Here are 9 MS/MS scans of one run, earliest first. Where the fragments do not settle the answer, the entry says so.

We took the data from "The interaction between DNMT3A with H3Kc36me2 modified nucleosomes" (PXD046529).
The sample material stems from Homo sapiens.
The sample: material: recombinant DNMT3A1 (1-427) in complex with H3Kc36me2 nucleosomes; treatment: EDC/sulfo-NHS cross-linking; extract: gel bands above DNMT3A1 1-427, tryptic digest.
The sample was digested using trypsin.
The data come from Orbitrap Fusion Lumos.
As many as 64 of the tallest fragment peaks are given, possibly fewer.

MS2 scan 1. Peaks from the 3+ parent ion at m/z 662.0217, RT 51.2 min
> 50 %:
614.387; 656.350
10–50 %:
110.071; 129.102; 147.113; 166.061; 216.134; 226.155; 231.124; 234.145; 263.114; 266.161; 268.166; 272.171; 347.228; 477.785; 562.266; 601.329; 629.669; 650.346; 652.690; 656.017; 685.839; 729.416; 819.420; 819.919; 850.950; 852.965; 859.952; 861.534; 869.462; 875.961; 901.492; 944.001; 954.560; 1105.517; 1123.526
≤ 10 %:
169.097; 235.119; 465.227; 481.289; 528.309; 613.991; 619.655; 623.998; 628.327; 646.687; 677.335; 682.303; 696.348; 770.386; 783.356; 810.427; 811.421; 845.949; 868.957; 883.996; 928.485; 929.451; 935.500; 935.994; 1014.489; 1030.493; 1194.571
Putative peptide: KHPPVE[Dehydrated]SGDTPKDPAVISK (very low); KHPPVESGD[Dehydrated]TPKDPAVISK (very low); KHPPVES[Dehydrated]GDTPKDPAVISK (very low)
From protein: DNA (cytosine-5)-methyltransferase 3A (DNMT3A, Q9Y6K1) | Location: 56-74 | Taxon: Homo sapiens
Fragment ions for the leading candidate: 110.071: imm. H; 129.102: y1-H2O; 147.113: y1; 169.097: internal PA; 216.134: y2-H2O; 226.155: internal PK; 234.145: y2; 235.119: internal HP; 266.161: b2; 268.166: internal PAV; 347.228: y3; 465.227: b9 2+; 477.785: y9 2+; 528.309: y10 2+; 614.387: y6; 628.327: b12 2+; 656.017: precursor-H2O 3+; 656.350: precursor-NH3 3+; 685.839: b13 2+; 729.416: y7; 811.421: y16 2+; 819.420: b16 2+; 819.919: b16 2+ iso1; 850.950: y17-H2O 2+; 859.952: y17 2+; 875.961: b17 2+; 928.485: y18 2+; 929.451: b9; 954.560: y9; 1030.493: b10

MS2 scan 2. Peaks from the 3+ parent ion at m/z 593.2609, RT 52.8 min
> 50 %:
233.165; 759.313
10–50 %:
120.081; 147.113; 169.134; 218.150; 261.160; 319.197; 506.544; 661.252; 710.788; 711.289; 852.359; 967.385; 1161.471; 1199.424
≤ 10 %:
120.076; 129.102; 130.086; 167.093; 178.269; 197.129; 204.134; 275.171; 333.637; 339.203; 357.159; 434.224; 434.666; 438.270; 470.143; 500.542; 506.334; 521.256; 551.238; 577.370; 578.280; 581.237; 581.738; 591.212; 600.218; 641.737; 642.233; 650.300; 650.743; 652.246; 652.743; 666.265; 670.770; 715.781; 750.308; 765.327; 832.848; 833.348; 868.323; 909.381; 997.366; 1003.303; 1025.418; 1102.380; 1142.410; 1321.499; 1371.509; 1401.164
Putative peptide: LFPVC[Carbamidomethyl]H[Carbamidomethyl]DSDESDTAK (high)
Mass error: -0.9 ppm | Share of listed intensity explained: 81% | Bonds covered: 14 of 14 | From protein: DNA (cytosine-5)-methyltransferase 3A (DNMT3A, Q9Y6K1) | Location: 383-397 | Taxon: Homo sapiens
Fragment ions: 120.081: imm. F; 129.102: y1-H2O; 130.086: y1-NH3; 147.113: y1; 169.134: internal PV-CO; 197.129: internal PV; 218.150: y2; 233.165: a2; 261.160: b2; 319.197: y3; 357.159: internal PVC[Carbamidomethyl]; 434.224: y4; 470.143: internal C[Carbamidomethyl]H[Carbamidomethyl]D; 506.544: y13 3+; 521.256: y5; 551.238: internal PVC[Carbamidomethyl]H[Carbamidomethyl]; 581.237: y10 2+; 581.738: y10 2+ iso1; 650.300: y6; 652.246: y11-H2O 2+; 652.743: y11-NH3 2+; 661.252: y11 2+; 666.265: internal PVC[Carbamidomethyl]H[Carbamidomethyl]D; 710.788: y12 2+; 711.289: y12 2+ iso1; 750.308: y13-H2O 2+; 759.313: y13 2+; 765.327: y7; 832.848: y14 2+; 833.348: y14 2+ iso1; 852.359: y8; 967.385: y9; 1161.471: y10; 1321.499: y11

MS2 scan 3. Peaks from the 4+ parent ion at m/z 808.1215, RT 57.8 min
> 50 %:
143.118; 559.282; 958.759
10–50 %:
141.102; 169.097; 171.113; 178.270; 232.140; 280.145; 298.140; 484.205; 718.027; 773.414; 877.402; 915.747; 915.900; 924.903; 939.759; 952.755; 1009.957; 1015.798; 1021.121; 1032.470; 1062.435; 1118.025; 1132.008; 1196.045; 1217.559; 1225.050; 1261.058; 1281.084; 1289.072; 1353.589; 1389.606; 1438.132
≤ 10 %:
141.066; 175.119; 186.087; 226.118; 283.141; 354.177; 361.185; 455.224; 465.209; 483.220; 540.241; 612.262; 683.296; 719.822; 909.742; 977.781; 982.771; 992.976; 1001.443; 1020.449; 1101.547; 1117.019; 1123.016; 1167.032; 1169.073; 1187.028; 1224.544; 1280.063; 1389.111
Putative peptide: GGAPAEGEGAAETLPEASRAVEN[Deamidated]GC[Carbamidomethyl]C[Carbamidomethyl]TPKEGR (moderate)
Fragment ions: 175.119: y1; 186.087: b3; 232.140: y2; 283.141: b4; 354.177: b5; 361.185: y3; 455.224: a6; 465.209: b6-H2O; 483.220: b6; 540.241: b7; 1001.443: y18-NH3 2+; 1009.957: y18 2+; 1117.019: y20 2+; 1281.084: y24 2+

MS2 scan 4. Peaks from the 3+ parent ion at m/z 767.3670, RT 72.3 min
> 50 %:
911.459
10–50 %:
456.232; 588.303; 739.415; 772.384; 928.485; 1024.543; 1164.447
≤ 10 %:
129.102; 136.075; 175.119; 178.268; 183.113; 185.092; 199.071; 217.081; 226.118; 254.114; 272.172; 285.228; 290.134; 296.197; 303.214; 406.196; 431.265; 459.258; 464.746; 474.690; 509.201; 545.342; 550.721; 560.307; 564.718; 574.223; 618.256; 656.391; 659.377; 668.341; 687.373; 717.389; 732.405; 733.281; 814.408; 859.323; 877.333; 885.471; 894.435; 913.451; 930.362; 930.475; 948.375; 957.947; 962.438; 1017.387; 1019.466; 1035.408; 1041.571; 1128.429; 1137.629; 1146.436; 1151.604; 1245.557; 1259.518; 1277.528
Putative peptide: no reliable match

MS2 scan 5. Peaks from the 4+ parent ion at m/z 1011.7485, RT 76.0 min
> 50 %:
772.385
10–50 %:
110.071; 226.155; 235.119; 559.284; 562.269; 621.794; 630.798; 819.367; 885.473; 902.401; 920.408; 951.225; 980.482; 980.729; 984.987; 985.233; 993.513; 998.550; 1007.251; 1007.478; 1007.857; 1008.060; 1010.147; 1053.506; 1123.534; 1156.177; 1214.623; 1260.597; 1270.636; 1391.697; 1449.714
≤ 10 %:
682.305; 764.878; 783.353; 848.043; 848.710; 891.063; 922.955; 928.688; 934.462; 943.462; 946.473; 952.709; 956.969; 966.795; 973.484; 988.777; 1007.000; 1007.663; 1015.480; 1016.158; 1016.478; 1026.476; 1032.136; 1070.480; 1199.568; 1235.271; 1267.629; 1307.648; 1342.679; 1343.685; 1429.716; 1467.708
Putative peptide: HPPVESGDTPKDPAVISK[Acetyl]SPSMAQDSGASELLPNGDLEK at M+1 (high)
Share of listed intensity explained: 52% | Bonds covered: 13 of 38 | From protein: DNA (cytosine-5)-methyltransferase 3A (DNMT3A, Q9Y6K1) | Location: 57-95 | Taxon: Homo sapiens
Fragment ions: 110.071: imm. H; 226.155: internal PK; 235.119: b2; 621.794: b12-H2O 2+; 630.798: b12 2+; 772.385: y7; 819.367: b8; 885.473: y8; 902.401: b9-H2O; 920.408: b9; 966.795: y28 3+; 998.550: y9; 1007.000: precursor-H2O 4+; 1007.251: precursor-NH3 4+; 1053.506: b31 3+; 1123.534: b33 3+; 1214.623: y11; 1260.597: b12; 1267.629: y12-H2O; 1307.648: b25 2+; 1342.679: y13; 1343.685: y26 2+; 1429.716: y14; 1449.714: y28 2+

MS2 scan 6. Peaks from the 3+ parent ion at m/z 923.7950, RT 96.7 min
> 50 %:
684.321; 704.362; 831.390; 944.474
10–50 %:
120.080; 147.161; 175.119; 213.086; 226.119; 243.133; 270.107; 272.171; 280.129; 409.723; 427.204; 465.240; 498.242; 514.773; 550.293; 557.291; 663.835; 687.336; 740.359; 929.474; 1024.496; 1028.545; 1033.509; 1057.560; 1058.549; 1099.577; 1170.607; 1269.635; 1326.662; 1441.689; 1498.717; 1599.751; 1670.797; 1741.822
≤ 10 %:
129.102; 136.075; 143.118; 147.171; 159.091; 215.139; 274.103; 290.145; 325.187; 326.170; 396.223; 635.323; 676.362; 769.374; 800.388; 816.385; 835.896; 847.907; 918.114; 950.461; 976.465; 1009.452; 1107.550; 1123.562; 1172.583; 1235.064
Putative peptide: LEEK[Carbamidomethyl]FPQVAATGDGPDIIFWAHDR (low); LEE[Carbamidomethyl]KFPQVAATGDGPDIIFWAHDR (very low); [Carbamidomethyl]-LEEKFPQVAATGDGPDIIFWAHDR (very low)
Fragment ions for the leading candidate: 120.080: imm. F; 159.091: imm. W; 175.119: y1; 213.086: internal PD; 215.139: a2; 226.119: internal PQ; 243.133: b2; 270.107: internal DGP; 274.103: internal TGD; 290.145: y2; 325.187: internal PQV; 326.170: internal PDI; 396.223: internal PQVA; 427.204: y3; 465.240: b7 2+; 498.242: y4; 514.773: b8 2+; 550.293: b9 2+; 557.291: b4; 635.323: y10 2+; 663.835: y11 2+; 676.362: a5; 684.321: y5; 687.336: b5-NH3; 704.362: b5; 800.388: y14 2+; 831.390: y6; 835.896: y15 2+; 847.907: b16-H2O 2+; 918.114: precursor-NH3 3+; 929.474: b7; 944.474: y7; 976.465: y18-NH3 2+; 1024.496: y19-H2O 2+; 1028.545: b8; 1033.509: y19 2+; 1057.560: y8; 1099.577: b9; 1170.607: b10; 1172.583: y9; 1269.635: y10; 1326.662: y11; 1441.689: y12; 1498.717: y13; 1599.751: y14; 1670.797: y15; 1741.822: y16

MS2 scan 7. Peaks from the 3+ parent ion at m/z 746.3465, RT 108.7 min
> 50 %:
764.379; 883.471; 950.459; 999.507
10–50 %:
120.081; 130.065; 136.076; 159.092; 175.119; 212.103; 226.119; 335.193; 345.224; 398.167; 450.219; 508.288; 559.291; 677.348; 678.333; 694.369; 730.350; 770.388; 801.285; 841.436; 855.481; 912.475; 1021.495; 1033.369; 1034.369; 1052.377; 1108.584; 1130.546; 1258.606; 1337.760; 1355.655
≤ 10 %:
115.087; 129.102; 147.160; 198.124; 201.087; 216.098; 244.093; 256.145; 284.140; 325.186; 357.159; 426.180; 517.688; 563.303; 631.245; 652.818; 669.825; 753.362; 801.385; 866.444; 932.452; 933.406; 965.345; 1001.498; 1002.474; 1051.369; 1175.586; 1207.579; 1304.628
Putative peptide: [Acetyl]-GETAM[Oxidation]TINGPWAWSNIDTSK (very low)
Fragment ions: 129.102: y1-H2O; 201.087: a2; 335.193: y3; 450.219: y4; 563.303: y5; 631.245: b6-H2O; 652.818: y11 2+; 677.348: y6; 764.379: y7; 932.452: y8-H2O; 933.406: b9; 950.459: y8; 1021.495: y9; 1207.579: y10; 1304.628: y11

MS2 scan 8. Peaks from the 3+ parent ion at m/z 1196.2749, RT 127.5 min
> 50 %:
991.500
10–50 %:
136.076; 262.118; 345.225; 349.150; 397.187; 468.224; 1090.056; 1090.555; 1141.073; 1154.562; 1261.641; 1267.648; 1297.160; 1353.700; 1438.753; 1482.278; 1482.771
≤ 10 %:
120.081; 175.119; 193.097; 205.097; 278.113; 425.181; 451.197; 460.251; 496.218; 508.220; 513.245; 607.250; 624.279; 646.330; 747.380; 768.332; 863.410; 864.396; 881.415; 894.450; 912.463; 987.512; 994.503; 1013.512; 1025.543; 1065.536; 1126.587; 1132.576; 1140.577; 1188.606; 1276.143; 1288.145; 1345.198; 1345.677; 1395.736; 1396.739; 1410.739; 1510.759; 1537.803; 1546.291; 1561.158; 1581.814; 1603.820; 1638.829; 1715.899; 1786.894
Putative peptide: FGGYAQSGLLAEITPD[Dehydrated]KAFQDKLYPFTWDAVR (moderate)
Fragment ions: 120.081: imm. F; 136.076: imm. Y; 175.119: y1; 205.097: b2; 262.118: b3; 278.113: internal GGY; 345.225: y3; 349.150: internal GGYA; 397.187: a4; 425.181: b4; 460.251: y4; 468.224: a5; 496.218: b5; 607.250: b6-NH3; 624.279: b6; 646.330: y5; 747.380: y6; 768.332: b8; 863.410: b9-H2O; 864.396: b9-NH3; 881.415: b9; 894.450: y7; 991.500: y8; 994.503: b10; 1065.536: b11; 1090.056: y18 2+; 1090.555: y18 2+ iso1; 1140.577: y19 2+; 1141.073: y19 2+ iso1; 1154.562: y9; 1188.606: y20-NH3 2+; 1261.641: y21 2+; 1267.648: y10; 1288.145: y22-H2O 2+; 1297.160: y22 2+; 1345.198: y23-NH3 2+; 1353.700: y23 2+; 1395.736: y11; 1396.739: y11 iso1; 1438.753: y25 2+; 1482.278: y26 2+; 1482.771: y26 2+ iso1; 1510.759: y12; 1546.291: y27 2+; 1581.814: y28 2+; 1638.829: y13

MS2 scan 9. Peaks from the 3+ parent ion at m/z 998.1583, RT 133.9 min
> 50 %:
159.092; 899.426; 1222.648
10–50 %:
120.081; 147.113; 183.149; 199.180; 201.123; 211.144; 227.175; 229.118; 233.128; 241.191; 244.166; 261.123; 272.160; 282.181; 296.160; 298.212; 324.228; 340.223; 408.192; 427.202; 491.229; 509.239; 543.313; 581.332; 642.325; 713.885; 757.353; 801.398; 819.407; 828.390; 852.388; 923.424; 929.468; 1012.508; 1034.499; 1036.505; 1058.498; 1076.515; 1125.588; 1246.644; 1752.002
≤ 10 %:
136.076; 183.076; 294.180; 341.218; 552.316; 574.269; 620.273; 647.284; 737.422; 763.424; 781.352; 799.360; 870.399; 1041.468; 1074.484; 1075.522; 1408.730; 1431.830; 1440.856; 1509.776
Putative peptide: [Acetyl]-SALMFNLQEPYFTWPLIAADGGYAFK (low)
Fragment ions: 120.081: imm. F; 136.076: imm. Y; 147.113: y1; 159.092: imm. W; 183.076: b2-H2O; 183.149: internal PL-CO; 199.180: internal LI-CO; 211.144: internal PL; 227.175: internal LI; 233.128: internal PY-CO; 261.123: internal PY; 294.180: y2; 296.160: b3-H2O; 298.212: internal LIA; 324.228: internal PLI; 408.192: internal PYF; 427.202: b4-H2O; 509.239: internal PYFT; 574.269: b5-H2O; 581.332: internal PLIAAD; 642.325: y6; 757.353: y7; 801.398: b7-H2O; 819.407: b7; 828.390: y8; 899.426: y9; 1012.508: y10; 1058.498: b9-H2O; 1076.515: b9; 1125.588: y11; 1222.648: y12; 1408.730: y13; 1509.776: y14